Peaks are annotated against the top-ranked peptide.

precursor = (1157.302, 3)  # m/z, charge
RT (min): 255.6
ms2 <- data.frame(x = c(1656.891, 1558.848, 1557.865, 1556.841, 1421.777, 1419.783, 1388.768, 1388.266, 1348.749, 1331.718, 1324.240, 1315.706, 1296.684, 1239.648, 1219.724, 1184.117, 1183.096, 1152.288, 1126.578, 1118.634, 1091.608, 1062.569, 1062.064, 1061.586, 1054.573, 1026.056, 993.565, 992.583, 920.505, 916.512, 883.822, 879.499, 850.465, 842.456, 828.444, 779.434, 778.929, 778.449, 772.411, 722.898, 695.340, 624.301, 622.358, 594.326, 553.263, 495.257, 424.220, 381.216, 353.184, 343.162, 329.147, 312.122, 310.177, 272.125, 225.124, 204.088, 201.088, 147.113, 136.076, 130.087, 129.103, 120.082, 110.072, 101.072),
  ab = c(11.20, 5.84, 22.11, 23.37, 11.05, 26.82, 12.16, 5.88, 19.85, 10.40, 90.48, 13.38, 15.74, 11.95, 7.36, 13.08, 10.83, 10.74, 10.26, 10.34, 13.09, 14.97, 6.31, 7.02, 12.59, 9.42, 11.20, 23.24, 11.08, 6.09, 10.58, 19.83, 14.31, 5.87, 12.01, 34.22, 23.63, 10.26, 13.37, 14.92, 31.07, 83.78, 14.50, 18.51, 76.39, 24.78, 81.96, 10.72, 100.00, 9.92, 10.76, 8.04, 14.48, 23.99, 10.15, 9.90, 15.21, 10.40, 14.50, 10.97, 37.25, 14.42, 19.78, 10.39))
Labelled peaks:
101.072	Imm-Q
110.072	Imm-H
129.103	y1-H2O
130.087	y1-NH3
136.076	Imm-Y
147.113	y1
201.088	AE internal
225.124	b2
272.125	AEA internal
310.177	y2
329.147	QAE internal
343.162	AEAA internal
353.184	b3
381.216	y3
424.220	b4
495.257	y4
553.263	b5
594.326	y5
622.358	PPSLNI internal
624.301	b6
695.340	b7
722.898	b14 2+
778.449	y7
778.929	y14 2+
779.434	y14 2+ iso1
879.499	y8
992.583	y9
1026.056	b20 2+
1061.586	b21 2+
1219.724	y11
1239.648	b24 2+
1315.706	y25-NH3 2+
1324.240	y25 2+
1331.718	b13
1348.749	y12
1388.266	y26 2+
1388.768	y26 2+ iso1
1419.783	y13
1556.841	y14
Peptide call: [Gln->pyro-Glu]-QLQAEAAKPPSLNIVEAAVHAENLITALVNAYK
Conf.: 0.99
Next best: none found
Bonds covered: 21 of 32
Protein: Ectopic P granules protein 5 homolog (EPG5, Q9HCE0)
Position in protein: 1626-1658
Organism: Homo sapiens
Order not shown by the fragments: Q1-L2, P9-N13, V15-V19, N23-L24, A27-L28

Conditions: The sample comes from Homo sapiens. The sample: material: cell line; strain: OVCA433. The proteins were cleaved with trypsin. Fragmentation method: HCD.